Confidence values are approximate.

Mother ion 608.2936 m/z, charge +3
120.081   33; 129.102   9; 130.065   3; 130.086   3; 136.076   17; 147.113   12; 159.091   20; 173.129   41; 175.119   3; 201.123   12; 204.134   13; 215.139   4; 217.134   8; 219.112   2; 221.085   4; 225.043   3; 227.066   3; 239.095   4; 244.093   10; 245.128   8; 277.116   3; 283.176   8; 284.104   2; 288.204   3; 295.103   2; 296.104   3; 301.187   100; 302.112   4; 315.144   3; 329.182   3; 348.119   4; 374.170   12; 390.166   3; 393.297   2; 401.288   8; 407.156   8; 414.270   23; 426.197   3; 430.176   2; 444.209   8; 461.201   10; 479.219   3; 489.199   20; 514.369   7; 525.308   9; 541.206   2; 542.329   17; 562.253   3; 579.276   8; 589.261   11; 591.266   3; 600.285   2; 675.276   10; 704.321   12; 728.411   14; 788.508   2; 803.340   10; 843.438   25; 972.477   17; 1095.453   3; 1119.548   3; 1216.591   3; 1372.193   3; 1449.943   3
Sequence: SLQDYPFEDWQLPGK (prob. 0.99)
Mods: none; Chemical formula: C85H119N19O26; Mass error: +0.9 ppm; Backbone bonds with an ion: 13 of 14; Measured neutral mass: 1821.859 Da
Matched peaks:
120.081   33 "imm F"; 129.102   9 "y1-H2O"; 130.065   3 "none"; 130.086   3 "y1-NH3"; 136.076   17 "imm Y"; 147.113   12 "y1"; 159.091   20 "imm W"; 173.129   41 "a2"; 175.119   3 "none"; 201.123   12 "b2"; 204.134   13 "y2"; 215.139   4 "none"; 217.134   8 "PF-CO internal"; 219.112   2 "none"; 221.085   4 "none"; 225.043   3 "none"; 227.066   3 "none"; 239.095   4 "none"; 244.093   10 "QD internal"; 245.128   8 "PF internal"; 277.116   3 "FE internal"; 283.176   8 "y3-H2O"; 284.104   2 "none"; 288.204   3 "none"; 295.103   2 "none"; 296.104   3 "none"; 301.187   100 "y3"; 302.112   4 "DW internal"; 315.144   3 "WQ internal"; 329.182   3 "b3"; 348.119   4 "none"; 374.170   12 "PFE internal"; 390.166   3 "none"; 393.297   2 "none"; 401.288   8 "none"; 407.156   8 "QDY internal"; 414.270   23 "y4"; 426.197   3 "b4-H2O"; 430.176   2 "none"; 444.209   8 "b4"; 461.201   10 "none"; 479.219   3 "none"; 489.199   20 "PFED internal"; 514.369   7 "none"; 525.308   9 "y5-NH3"; 541.206   2 "none"; 542.329   17 "y5"; 562.253   3 "none"; 579.276   8 "none"; 589.261   11 "b5-H2O"; 591.266   3 "none"; 600.285   2 "y10-NH3(2+)"; 675.276   10 "PFEDW internal"; 704.321   12 "b6"; 728.411   14 "y6"; 788.508   2 "none"; 803.340   10 "PFEDWQ internal"; 843.438   25 "y7"; 972.477   17 "y8"; 1095.453   3 "b9"; 1119.548   3 "y9"; 1216.591   3 "y10"; 1372.193   3 "none"; 1449.943   3 "none"

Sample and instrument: Organism(s): Homo sapiens. Fragmentation used: HCD.